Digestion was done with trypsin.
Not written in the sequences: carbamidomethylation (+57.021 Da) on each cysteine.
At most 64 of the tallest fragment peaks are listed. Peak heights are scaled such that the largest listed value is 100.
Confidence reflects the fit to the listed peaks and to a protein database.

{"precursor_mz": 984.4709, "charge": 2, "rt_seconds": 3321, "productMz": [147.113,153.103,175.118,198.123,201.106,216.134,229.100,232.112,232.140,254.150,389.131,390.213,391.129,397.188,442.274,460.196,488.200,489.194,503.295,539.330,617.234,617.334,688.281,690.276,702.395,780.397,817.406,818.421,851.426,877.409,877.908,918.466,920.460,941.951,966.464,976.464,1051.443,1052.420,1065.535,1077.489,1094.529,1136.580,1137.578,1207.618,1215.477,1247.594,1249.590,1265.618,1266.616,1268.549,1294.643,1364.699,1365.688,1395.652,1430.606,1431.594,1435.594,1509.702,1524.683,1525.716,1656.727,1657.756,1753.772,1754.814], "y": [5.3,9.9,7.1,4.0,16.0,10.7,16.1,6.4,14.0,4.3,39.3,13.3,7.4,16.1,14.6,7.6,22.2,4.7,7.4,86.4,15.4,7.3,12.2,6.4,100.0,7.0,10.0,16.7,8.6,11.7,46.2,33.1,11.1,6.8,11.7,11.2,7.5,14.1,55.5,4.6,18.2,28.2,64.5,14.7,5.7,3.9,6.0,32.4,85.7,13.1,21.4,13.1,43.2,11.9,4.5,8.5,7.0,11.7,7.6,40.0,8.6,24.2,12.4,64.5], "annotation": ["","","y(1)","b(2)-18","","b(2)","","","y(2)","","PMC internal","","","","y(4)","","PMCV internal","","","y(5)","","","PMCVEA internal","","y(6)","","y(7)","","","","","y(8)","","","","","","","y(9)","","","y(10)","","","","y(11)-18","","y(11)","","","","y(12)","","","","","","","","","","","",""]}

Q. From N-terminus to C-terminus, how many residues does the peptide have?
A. Peptide length = 17 residues.

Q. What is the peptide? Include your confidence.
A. SKPMCVEAFTDYPPLGR
Assignment confidence: 0.99